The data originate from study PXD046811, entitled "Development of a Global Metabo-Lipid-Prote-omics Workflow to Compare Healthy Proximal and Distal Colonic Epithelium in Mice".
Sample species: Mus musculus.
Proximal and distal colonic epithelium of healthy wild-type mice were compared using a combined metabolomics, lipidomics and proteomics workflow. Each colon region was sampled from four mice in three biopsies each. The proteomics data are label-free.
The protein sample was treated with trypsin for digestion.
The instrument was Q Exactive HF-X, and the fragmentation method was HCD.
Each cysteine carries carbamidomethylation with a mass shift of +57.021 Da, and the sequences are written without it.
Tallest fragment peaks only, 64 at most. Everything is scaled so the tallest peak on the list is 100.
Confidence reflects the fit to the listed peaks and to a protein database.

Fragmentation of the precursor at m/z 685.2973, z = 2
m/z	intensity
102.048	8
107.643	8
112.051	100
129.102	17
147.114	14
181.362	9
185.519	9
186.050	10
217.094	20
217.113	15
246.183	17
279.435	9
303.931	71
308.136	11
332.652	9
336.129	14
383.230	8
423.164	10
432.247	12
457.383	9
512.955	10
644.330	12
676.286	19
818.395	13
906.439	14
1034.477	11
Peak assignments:
- 147.11: y1 +K
- 246.18: y2 +V
- 432.25: y4 +GE
- 644.33: y6 +PD
- 818.40: y8 +SS
- 1034.48: y10 +SE
- 336.13: b3 +[Gln->pyro-Glu]-QSH
- 423.16: b4 +S
- 129.10: y1-H2O
- 308.14: a3
- 676.29: p-H2O^2
Best candidate: [Gln->pyro-Glu]-QSHSESSPDGEVK
Estimated confidence: very strong, 99%
Modified residues: cyclisation to pyroglutamate on the N-terminus | Monoisotopic mass: 1368.5794 Da | Intensity explained: 33% | Measured neutral mass: 1368.580 Da | Order not shown by the fragments: Q1-H3, P8-D9, G10-E11